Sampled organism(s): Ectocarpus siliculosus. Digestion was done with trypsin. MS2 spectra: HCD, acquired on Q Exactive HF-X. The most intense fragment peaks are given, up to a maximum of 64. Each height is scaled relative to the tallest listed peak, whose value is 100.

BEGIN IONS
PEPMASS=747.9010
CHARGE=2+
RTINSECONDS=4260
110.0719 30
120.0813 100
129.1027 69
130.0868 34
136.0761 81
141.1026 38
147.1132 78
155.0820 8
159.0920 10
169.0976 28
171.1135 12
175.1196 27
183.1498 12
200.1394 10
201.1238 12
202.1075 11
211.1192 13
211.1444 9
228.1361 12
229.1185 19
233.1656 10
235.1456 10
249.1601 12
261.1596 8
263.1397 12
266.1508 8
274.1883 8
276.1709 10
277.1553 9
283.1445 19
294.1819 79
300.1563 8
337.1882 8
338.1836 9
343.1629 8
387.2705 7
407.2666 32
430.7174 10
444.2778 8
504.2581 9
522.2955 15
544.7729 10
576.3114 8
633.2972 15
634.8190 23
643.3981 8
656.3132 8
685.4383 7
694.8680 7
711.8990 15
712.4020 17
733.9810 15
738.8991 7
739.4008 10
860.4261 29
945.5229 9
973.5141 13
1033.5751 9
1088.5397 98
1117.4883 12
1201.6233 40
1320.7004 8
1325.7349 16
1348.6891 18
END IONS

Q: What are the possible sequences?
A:
#1 ARFEELNIDLFK	99%

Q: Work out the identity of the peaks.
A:
120.08	imm F
129.10	y1-H2O+
130.09	y1-NH3+
147.11	y1+
200.14	LN-CO internal
201.12	ID-CO internal
211.12	b2-NH3+
228.14	LN internal
229.12	ID internal
233.17	LF-CO internal
261.16	LF internal
276.17	y2-H2O+
277.16	y2-NH3+
294.18	y2+
343.16	NID internal
407.27	y3+
430.72	b7++
504.26	b4+
522.30	y4+
544.77	b9++
633.30	b5+
738.90	p-H2O++
739.40	p-H2O++ M+1
860.43	b7+
945.52	a8+
973.51	b8+
1088.54	b9+
1201.62	b10+
1320.70	a11+
1348.69	b11+